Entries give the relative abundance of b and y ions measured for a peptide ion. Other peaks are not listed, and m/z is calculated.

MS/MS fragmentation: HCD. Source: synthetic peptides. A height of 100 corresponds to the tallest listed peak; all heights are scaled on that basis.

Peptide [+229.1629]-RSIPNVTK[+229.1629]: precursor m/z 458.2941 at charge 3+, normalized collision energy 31
193.639	6	b1^2+
237.155	19	b2^2+
239.165	4	y2^2+
293.697	9	b3^2+
342.224	8	b4^2+
376.276	81	y1
394.247	16	y5^2+
399.245	45	b5^2+
448.779	20	b6^2+
473.303	4	b2
477.323	100	y2
499.303	12	b7^2+
576.392	27	y3
586.387	12	b3
690.435	16	y4
787.488	16	y5
797.483	16	b5
896.552	6	b6
900.572	5	y6

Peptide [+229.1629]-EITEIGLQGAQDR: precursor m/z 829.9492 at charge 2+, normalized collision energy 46
175.119	73	y1
290.146	7	y2
359.213	100	b1
418.204	4	y3
472.297	33	b2
489.242	4	y4
546.263	11	y5
573.345	28	b3
702.387	62	b4
815.471	12	b5
844.427	7	y8
872.493	28	b6
957.511	8	y9
985.577	3	b7
1086.554	3	y10
1187.601	4	y11
1300.686	2	y12

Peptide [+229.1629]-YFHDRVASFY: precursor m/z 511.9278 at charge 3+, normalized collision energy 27
182.081	35	y1
329.150	5	y2
339.184	1	b3^2+
393.234	2	b1
396.698	1	b4^2+
474.748	3	b5^2+
524.282	2	b6^2+
540.302	4	b2
559.801	11	b7^2+
603.317	83	b8^2+
676.851	100	b9^2+
677.361	72	b3
742.388	1	y6
792.388	3	b4
857.415	4	y7
1205.626	1	b8

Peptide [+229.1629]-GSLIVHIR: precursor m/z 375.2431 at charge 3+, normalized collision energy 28
175.119	43	y1
213.135	39	y3^2+
262.669	15	y4^2+
288.203	20	y2
319.211	2	y5^2+
374.224	32	b2
425.262	70	y3
487.308	100	b3
524.330	59	y4
600.392	51	b4
637.414	8	y5
699.460	9	b5

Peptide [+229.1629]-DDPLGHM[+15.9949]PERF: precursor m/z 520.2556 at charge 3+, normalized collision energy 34
166.086	2	y1
274.645	1	y4^2+
322.187	7	y2
345.197	8	b1
416.692	8	y6^2+
432.724	31	b6^2+
451.230	1	y3
460.224	100	b2
501.745	2	y8^2+
506.242	8	b7^2+
548.283	54	y4
550.271	13	y9^2+
557.277	17	b3
670.361	10	b4
695.318	10	y5
727.382	32	b5
832.377	1	y6
864.441	1	b6
889.398	3	y7

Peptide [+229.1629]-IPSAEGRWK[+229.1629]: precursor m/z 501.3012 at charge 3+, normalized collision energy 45
343.254	100	b1
359.732	2	y3^2+
376.276	67	y1
388.242	27	y4^2+
440.307	4	b2
470.774	4	b7^2+
488.282	4	y6^2+
527.339	27	b3
531.798	6	y7^2+
562.355	57	y2
580.325	51	y8^2+
598.376	14	b4
727.419	8	b5
775.478	6	y4
904.520	2	y5
975.557	3	y6
1062.589	8	y7
1159.642	16	y8

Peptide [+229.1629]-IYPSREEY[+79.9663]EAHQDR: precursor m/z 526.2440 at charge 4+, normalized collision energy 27
175.119	30	y1
278.135	62	y4^2+
290.146	14	y2
313.654	99	y5^2+
343.254	6	b1
418.204	69	y3
423.755	11	b5^2+
471.525	5	y10^3+
499.690	14	y7^2+
506.318	9	b2
552.798	17	b7^2+
555.263	20	y4
562.257	41	b11^3+
564.211	7	y8^2+
587.241	6	y13^3+
604.943	10	b12^3+
643.286	58	b13^3+
674.313	13	b8^2+
738.834	100	b9^2+
774.353	49	b10^2+
798.826	11	y12^2+
842.882	7	b11^2+

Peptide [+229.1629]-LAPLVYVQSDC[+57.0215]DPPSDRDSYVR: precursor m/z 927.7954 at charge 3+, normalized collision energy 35
175.119	10	y1
343.254	12	b1
398.209	8	y6^2+
414.291	13	b2
511.344	1	b3
524.283	8	y4
547.765	4	y9^2+
596.291	100	y10^2+
624.428	8	b4
639.310	2	y5
723.497	13	b5
733.820	2	y12^2+
795.411	3	y6
886.560	8	b6
985.628	5	b7
1113.687	2	b8
1129.552	1	b18^2+
1184.547	1	y20^2+
1191.575	7	y10
1220.066	1	y21^2+
1315.746	2	b10
1590.803	7	b12

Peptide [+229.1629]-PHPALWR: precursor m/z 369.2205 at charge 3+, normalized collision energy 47
175.119	100	y1
232.645	5	b2^2+
281.171	2	b3^2+
327.223	10	b1
361.198	21	y2
464.282	30	b2
474.282	18	y3
545.319	33	y4
642.372	4	y5